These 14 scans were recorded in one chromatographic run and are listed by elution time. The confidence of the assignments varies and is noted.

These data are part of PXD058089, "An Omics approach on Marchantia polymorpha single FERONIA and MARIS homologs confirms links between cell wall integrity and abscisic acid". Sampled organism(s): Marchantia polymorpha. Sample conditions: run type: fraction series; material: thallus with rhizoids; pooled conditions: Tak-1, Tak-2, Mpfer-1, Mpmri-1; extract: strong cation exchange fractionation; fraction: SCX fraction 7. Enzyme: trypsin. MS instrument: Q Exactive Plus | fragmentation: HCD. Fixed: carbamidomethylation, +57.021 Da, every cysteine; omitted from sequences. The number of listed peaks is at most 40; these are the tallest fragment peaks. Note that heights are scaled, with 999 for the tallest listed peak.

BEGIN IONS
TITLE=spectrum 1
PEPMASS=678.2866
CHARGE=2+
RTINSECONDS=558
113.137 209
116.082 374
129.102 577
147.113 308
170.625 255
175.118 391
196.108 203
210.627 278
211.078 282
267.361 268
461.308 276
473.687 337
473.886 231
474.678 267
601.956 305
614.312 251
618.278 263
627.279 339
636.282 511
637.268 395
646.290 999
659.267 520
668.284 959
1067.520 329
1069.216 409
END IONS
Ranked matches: no reliable match

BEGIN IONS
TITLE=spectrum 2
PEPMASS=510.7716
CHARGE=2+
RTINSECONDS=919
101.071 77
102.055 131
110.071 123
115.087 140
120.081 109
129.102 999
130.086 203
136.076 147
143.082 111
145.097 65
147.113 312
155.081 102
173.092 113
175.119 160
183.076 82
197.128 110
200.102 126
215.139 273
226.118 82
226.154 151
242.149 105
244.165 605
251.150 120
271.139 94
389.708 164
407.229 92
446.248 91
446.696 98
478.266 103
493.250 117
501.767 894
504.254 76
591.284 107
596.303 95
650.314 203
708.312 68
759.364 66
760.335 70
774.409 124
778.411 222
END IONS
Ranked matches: {"EIKNEYPK": "98%"}
Peaks accounted for:
- a1+, 102.055
- y1-H2O+, 129.102
- y1-NH3+, 130.086
- Imm-Y, 136.076
- y1+, 147.113
- a2+, 215.139
- y2-H2O+, 226.154
- y2+, 244.165
- y6++, 389.708
- y3+, 407.229
- y7++, 446.248
- prec-H2O++, 501.767
- b5-H2O+, 596.303
- y5+, 650.314
- b6-H2O+, 759.364
- y6+, 778.411

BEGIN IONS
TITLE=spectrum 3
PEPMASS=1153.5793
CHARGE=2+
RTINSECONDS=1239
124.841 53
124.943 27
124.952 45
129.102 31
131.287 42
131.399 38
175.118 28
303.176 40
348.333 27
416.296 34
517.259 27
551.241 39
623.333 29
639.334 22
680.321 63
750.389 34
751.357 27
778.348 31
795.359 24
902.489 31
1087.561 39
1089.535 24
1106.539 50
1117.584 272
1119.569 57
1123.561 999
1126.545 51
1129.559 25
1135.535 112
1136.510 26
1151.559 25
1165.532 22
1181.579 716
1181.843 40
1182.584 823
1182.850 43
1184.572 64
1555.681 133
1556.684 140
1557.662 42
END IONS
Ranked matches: no peptide assigned

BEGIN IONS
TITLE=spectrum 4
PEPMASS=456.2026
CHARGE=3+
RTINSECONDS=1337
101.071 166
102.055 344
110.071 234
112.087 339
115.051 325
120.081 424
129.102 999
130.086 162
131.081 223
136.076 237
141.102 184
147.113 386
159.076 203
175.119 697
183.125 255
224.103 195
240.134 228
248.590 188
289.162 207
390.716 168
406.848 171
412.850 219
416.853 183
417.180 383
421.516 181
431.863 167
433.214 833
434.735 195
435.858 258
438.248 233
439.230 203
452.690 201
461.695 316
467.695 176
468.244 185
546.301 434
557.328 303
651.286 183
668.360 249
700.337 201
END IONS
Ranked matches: no confident match

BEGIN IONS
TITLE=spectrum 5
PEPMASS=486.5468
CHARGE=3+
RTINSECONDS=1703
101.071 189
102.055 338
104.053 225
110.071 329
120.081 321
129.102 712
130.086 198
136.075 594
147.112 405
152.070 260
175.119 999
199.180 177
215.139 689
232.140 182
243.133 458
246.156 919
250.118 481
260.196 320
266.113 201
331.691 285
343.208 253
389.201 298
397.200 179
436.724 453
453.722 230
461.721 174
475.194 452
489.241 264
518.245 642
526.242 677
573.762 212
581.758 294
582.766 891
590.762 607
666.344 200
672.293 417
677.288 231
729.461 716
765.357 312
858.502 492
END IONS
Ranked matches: no reliable match

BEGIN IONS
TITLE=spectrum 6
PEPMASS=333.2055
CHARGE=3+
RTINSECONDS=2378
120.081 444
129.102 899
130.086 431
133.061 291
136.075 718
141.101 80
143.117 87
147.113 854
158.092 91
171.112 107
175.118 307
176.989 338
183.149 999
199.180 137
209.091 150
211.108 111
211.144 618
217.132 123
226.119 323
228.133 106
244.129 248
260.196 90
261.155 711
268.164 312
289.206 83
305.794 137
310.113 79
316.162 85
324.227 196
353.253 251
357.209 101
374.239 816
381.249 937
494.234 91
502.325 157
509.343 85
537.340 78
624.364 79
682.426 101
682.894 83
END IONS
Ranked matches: no confident match

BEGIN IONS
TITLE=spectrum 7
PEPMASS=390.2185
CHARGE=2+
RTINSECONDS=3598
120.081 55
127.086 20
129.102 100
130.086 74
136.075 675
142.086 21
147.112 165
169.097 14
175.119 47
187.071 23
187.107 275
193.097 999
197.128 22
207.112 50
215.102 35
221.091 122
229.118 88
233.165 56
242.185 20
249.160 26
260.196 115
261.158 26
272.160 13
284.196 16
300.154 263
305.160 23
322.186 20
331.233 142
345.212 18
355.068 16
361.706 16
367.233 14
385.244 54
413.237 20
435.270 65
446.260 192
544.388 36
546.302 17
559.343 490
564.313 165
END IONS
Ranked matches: {"GYLDALK": "95%"}
Peaks accounted for:
- y1-H2O+, 129.102
- y1-NH3+, 130.086
- Imm-Y, 136.075
- y1+, 147.112
- int. DA, 187.071
- a2+, 193.097
- b2+, 221.091
- int. LD, 229.118
- y2-H2O+, 242.185
- y2+, 260.196
- int. LDA, 300.154
- y3+, 331.233
- y6++, 361.706
- int. LDAL, 413.237
- y4+, 446.260
- y5+, 559.343

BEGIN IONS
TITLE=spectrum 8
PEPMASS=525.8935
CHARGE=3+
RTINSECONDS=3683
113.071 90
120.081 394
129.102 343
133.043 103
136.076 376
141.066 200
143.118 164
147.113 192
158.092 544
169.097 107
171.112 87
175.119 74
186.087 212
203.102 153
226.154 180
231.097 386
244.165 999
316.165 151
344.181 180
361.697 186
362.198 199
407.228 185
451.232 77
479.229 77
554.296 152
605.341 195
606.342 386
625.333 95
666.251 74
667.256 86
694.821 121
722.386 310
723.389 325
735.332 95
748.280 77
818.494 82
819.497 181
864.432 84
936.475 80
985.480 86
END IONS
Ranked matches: no confident match

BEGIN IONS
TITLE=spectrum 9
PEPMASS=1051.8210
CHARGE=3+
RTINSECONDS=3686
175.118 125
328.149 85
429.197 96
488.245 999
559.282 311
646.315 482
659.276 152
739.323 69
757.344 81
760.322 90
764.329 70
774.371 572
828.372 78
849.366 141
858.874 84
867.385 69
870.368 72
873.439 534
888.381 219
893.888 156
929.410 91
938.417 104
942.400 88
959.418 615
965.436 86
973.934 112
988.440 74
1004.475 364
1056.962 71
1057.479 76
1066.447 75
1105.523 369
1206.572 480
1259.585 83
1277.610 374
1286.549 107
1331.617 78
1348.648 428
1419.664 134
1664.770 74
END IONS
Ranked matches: no confident match

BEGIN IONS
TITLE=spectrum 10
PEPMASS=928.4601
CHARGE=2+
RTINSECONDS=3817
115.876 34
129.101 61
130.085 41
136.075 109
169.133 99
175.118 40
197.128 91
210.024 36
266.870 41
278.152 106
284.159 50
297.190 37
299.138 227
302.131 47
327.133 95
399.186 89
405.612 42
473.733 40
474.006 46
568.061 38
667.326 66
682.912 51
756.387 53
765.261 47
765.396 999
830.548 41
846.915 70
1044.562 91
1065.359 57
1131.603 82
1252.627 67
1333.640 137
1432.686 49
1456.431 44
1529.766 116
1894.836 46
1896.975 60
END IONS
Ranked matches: {"YYPVSDSPAEKEIVMK": "90%"}
Peaks accounted for:
- y1-H2O+, 129.101
- y1-NH3+, 130.085
- Imm-Y, 136.075
- int. PV-CO, 169.133
- int. PV, 197.128
- y2+, 278.152
- a2+, 299.138
- int. VSD, 302.131
- b2+, 327.133
- y12++, 667.326
- y14-H2O++, 756.387
- y14++, 765.396
- y15++, 846.915
- y9+, 1044.562
- y10+, 1131.603
- y12+, 1333.640
- y14+, 1529.766

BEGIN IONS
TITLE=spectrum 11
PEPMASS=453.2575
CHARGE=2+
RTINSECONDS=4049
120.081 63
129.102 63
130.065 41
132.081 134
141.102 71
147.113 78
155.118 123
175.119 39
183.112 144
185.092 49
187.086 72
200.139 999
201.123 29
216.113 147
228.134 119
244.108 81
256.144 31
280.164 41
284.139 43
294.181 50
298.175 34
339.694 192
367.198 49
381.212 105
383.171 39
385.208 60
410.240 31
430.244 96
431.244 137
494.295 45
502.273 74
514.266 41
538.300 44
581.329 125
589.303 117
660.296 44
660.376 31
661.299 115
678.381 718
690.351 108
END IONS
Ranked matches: {"NIPSISFK": "98%"}
Peaks accounted for:
- Imm-F, 120.081
- y1-H2O+, 129.102
- y1+, 147.113
- int. SI-H2O, 183.112
- int. PS, 185.092
- a2+, 200.139
- int. SI, 201.123
- b2+, 228.134
- int. IPS-H2O, 280.164
- y2+, 294.181
- int. IPS, 298.175
- y6++, 339.694
- y3+, 381.212
- int. PSIS, 385.208
- y4+, 494.295
- y5+, 581.329
- y6-H2O+, 660.376
- y6+, 678.381

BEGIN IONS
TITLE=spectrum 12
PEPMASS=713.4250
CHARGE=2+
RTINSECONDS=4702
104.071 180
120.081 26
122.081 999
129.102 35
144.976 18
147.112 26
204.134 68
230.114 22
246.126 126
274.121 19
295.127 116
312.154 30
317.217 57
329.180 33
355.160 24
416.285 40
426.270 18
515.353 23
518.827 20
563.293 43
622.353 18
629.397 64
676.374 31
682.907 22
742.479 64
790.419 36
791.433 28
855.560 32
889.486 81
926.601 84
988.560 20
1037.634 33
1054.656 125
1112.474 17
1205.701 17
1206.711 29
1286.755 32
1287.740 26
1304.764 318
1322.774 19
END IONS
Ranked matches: not identified

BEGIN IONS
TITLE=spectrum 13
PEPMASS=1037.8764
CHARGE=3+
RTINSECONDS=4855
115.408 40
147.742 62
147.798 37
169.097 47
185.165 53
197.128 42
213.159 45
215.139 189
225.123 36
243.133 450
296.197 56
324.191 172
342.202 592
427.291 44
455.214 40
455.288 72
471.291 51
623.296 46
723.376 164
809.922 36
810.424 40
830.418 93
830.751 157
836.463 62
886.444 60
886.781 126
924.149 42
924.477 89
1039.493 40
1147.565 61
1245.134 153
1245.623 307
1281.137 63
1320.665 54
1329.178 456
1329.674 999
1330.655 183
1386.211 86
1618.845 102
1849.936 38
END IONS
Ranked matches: none found

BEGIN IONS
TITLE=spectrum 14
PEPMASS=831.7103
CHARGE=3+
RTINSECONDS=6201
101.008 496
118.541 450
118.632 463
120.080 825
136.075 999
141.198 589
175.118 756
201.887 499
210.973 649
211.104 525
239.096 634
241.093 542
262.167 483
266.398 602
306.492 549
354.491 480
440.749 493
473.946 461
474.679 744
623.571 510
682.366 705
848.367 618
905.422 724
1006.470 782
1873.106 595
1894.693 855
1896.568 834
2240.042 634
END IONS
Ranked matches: not identified